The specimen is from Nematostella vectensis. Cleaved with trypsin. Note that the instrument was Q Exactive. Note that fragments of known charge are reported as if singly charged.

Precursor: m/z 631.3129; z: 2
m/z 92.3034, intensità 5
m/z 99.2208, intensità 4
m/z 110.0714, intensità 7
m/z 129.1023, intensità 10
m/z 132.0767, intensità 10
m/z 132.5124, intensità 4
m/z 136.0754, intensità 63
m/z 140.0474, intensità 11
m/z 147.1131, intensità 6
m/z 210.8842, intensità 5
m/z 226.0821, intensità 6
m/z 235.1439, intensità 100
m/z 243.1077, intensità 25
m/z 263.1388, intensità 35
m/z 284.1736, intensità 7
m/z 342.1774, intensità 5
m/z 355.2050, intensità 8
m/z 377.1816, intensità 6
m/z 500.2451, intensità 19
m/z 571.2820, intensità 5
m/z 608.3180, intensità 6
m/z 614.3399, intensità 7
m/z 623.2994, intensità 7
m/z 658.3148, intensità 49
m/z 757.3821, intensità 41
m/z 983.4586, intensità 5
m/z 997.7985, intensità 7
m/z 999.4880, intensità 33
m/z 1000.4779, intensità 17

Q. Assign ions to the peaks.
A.
  147.11 y1+
  284.17 y2+
  355.21 y3+
  571.28 y5+
  658.31 y6+
  757.38 y7+
  999.49 y9+
  500.25 y9++
  263.14 b2+
  377.18 b3+
  129.10 y1-H2O+
  235.14 a2+
  243.11 int. NQ
  342.18 int. VNQ
  110.07 immonium H
  136.08 immonium Y

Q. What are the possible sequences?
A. YVNQVSSEAHK
Estimated confidence: near certain, 99%
Not ruled out: n/a